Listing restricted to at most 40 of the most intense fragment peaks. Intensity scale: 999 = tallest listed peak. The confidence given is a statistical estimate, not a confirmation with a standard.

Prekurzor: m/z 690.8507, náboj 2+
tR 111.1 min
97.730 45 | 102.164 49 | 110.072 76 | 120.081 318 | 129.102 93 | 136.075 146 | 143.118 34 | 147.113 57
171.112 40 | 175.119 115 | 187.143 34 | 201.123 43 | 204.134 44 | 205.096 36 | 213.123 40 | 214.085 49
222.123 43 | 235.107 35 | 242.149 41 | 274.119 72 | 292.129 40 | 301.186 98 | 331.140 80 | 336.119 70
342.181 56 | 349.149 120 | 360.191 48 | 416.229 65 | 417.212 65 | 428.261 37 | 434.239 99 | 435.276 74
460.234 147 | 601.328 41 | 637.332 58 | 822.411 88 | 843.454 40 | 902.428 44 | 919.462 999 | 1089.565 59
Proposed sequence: GSFGLPGQSDFLR - 99%
Chemical formula: C62H93N17O19 | Monoisotopic mass: 1379.6834 Da | Matched intensity: 63% | Cleavages seen: 7 of 12 | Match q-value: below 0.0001 | Protein: Membrane-associated phosphatidylinositol transfer protein 2 (Pitpnm2, Q6ZPQ6) | Position in protein: 1262-1274 | Measured neutral mass: 1379.687 Da | Residues whose order the peaks leave open: G1-F3, G7-Q8, S9-D10, F11-L12
Labelled peaks:
175.119 y1
435.276 y3
637.332 y5
822.411 y7
919.462 y8
460.234 y8(2+)
1089.565 y10
292.129 b3
349.149 b4
902.428 y8-NH3
274.119 b3-H2O
331.140 b4-H2O
143.118 internal GL-CO
171.112 internal GL
205.096 internal FG
235.107 internal SF
120.081 immonium F

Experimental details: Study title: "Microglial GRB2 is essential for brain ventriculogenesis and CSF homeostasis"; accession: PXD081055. Sampled organism(s): Mus musculus. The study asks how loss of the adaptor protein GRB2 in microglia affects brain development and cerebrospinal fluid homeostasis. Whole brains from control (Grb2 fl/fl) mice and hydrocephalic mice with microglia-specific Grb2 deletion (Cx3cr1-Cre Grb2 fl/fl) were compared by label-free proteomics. Sample details: material: whole brain; genotype: microglia-specific Grb2 knockout (Cx3cr1-Cre Grb2 fl/fl); health: hydrocephalus. Digested with trypsin. Mass spectrometer: Q Exactive Plus. Fragmentation method: HCD.